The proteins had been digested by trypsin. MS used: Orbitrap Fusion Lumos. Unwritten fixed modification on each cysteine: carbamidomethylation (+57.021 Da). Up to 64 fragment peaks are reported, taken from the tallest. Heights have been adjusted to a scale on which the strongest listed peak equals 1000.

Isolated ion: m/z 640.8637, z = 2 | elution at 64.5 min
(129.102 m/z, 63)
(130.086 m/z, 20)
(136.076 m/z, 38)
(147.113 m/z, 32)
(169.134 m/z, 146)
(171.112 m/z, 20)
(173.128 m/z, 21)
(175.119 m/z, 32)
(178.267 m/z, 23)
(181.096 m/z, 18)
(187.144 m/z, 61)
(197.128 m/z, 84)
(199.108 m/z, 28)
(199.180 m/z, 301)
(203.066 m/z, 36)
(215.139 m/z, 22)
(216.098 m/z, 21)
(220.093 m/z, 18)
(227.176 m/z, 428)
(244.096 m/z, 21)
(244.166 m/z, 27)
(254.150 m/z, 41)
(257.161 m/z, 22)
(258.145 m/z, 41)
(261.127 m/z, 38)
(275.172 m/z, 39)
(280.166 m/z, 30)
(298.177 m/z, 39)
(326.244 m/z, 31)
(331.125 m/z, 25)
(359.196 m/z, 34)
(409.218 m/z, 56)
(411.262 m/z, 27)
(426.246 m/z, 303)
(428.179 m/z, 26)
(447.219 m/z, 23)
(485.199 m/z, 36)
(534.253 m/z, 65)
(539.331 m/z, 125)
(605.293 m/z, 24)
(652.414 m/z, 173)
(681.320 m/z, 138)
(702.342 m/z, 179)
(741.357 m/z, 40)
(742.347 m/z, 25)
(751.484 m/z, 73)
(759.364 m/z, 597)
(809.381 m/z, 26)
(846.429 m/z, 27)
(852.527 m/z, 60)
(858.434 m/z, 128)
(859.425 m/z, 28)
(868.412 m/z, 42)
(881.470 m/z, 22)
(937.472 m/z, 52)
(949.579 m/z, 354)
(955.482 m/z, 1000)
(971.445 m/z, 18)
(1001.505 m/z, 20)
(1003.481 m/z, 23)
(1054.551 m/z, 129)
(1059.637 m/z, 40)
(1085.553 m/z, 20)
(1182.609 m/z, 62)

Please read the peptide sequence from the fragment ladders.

Precursor m/z 640.8637 at 2+ works out to 1279.713 Da neutral mass.

We read the y series from the C-terminus, starting from water plus a proton (19.018):
y1 147.113: +128.095 = K
y2 275.172: +128.059 = Q
y4 447.219: +172.047 = a gap (could be D + G, in either order)
y5 534.253: +87.034 = S
y6 605.293: +71.040 = A
y7 702.342: +97.049 = P
y8 759.364: +57.022 = G
y9 858.434: +99.070 = V
y10 955.482: +97.048 = P
y11 1054.551: +99.069 = V
MH+ minus the last y ion: 226.17 = perhaps L/I + L/I

From a start of one proton (1.007), the b ions read from the N-terminal end:
b2 227.176: +226.169 = perhaps L/I + L/I
b3 326.244: +99.068 = V

Result: <gap 226.169>VPVGPAS<gap 172.047>QK, incomplete where a mass is shown.

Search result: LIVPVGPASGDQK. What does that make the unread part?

LI weighs 226.168, for the gap of 226.169.
GD weighs 172.048, for the gap of 172.047.
Its calculated mass is 1279.714 Da, and the precursor gives 1279.713.

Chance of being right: 99%
Fragment matches: 129.102: y1-H2O, 130.086: y1-NH3, 147.113: y1, 169.134: int. VP-CO, 197.128: int. VP, 199.180: a2, 216.098: int. ASG, 227.176: b2, 254.150: int. PVG, 257.161: y2-H2O, 258.145: y2-NH3, 275.172: y2, 326.244: b3, 331.125: int. ASGD, 428.179: int. PASGD, 447.219: y4, 534.253: y5, 605.293: y6, 702.342: y7, 741.357: y8-H2O, 759.364: y8, 858.434: y9, 937.472: y10-H2O, 955.482: y10, 1054.551: y11